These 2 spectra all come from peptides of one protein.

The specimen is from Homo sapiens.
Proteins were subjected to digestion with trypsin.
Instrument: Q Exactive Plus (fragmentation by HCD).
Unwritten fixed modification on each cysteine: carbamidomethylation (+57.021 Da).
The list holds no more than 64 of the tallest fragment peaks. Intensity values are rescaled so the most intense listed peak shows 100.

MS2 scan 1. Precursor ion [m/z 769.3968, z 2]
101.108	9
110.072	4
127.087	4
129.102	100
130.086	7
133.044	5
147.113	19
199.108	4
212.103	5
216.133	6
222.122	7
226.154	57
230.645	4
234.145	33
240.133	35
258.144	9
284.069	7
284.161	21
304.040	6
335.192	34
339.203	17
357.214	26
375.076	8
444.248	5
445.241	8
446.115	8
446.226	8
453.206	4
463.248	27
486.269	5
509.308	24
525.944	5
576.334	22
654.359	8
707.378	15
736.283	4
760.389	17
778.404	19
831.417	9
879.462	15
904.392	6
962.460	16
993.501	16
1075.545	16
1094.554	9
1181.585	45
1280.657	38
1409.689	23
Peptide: KEVSTNTAMIQTSK
Conf.: 99%
Fragment matches:
101.108  a1
129.102  y1-H2O
130.086  y1-NH3
147.113  y1
216.133  y2-H2O
234.145  y2
240.133  b2-H2O
258.144  b2
335.192  y3
339.203  b3-H2O
357.214  b3
444.248  b4
445.241  y4-H2O
446.226  y4-NH3
463.248  y4
576.334  y5
707.378  y6
760.389  b7
778.404  y7
831.417  b8
879.462  y8
962.460  b9
993.501  y9
1075.545  b10
1094.554  y10
1181.585  y11
1280.657  y12
1409.689  y13

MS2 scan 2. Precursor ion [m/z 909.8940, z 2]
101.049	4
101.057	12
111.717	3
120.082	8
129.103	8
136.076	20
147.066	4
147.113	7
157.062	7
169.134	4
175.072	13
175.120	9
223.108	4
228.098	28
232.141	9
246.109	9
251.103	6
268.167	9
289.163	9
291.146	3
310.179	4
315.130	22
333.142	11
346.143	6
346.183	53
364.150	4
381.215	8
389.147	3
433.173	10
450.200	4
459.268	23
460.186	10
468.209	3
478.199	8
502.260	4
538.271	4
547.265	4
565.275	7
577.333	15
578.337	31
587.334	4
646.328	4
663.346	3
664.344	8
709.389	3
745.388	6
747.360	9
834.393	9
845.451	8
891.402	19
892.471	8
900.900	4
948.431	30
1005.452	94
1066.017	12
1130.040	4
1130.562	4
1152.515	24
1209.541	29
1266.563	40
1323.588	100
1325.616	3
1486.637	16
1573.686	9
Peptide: SSASYGGGFGGGSCQLGGGR
Conf.: 99%
Fragment matches:
120.082  Imm-F
136.076  Imm-Y
157.062  b2-H2O
175.072  b2
175.120  y1
223.108  internal SY-CO
228.098  b3-H2O
232.141  y2
246.109  b3
251.103  internal SY
289.163  y3
315.130  b4-H2O
333.142  b4
346.183  y4
459.268  y5
478.199  b5-H2O
587.334  y6
747.360  y7
834.393  y8
891.402  y9
900.900  p-H2O++
948.431  y10
1005.452  y11
1152.515  y12
1209.541  y13
1266.563  y14
1323.588  y15
1486.637  y16
1573.686  y17

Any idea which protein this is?
Keratin, type I cytoskeletal 13 (KRT13, P13646).

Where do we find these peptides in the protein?
SSASYGGGFGGGSCQLGGGR (8-27), KEVSTNTAMIQTSK (305-318).

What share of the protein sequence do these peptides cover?
Out of 458 residues, 34; that is 7%.